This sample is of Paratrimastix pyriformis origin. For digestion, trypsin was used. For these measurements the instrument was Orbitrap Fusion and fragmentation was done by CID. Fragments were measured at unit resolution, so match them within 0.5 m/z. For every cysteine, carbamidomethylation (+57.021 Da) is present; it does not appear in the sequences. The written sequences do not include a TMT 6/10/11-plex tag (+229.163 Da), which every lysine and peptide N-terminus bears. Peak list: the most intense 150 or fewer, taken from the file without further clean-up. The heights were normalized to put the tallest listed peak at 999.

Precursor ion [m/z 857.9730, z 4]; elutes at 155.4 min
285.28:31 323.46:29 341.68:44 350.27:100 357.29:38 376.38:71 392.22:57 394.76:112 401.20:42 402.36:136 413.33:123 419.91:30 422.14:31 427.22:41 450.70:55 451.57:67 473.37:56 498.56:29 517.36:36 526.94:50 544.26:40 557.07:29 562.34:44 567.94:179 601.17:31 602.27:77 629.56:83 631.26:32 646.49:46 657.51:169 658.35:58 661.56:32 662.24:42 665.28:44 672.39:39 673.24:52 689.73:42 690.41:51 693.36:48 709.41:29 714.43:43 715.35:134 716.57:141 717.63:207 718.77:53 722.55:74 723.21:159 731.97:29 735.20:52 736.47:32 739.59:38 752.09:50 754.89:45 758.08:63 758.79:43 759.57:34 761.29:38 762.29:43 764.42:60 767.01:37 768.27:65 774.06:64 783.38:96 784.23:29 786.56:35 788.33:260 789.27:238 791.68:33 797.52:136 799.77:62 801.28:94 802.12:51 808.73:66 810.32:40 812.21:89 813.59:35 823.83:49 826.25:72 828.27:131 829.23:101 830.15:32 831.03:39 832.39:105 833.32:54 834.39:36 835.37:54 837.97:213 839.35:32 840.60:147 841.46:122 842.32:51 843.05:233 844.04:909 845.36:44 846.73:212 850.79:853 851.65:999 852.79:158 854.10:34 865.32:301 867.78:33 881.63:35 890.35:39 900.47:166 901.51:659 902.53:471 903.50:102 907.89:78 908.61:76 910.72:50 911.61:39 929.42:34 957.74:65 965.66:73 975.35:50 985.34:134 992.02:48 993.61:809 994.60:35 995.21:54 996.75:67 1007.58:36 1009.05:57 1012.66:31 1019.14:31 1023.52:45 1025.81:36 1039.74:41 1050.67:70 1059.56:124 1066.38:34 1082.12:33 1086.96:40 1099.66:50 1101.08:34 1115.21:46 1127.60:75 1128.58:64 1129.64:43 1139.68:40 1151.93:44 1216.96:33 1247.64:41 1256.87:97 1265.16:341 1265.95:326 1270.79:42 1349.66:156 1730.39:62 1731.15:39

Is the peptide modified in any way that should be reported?
The answer is no.

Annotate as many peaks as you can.
y1: 376.38
b6++: 394.76
b2 or y4++: 402.36
y2: 562.34
y6++: 629.56
b4: 646.49
b10++: 657.51
y3: 690.41
y8++: 716.57
b5: 717.63
b5 iso1: 718.77
b6: 788.33
b14++: 865.32
y5: 900.47
b7: 901.51
b7 iso1: 902.53
b9: 1127.60
b9 iso1: 1128.58
b20++ or y18++: 1265.16

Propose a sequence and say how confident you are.
GDPFAALPEWMGNIPATSSKPLQWK (99%)

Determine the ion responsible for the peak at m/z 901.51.
m/z 901.51 = b7; the first 7 residues (GDPFAAL), charge 1+.

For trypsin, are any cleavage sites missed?
No.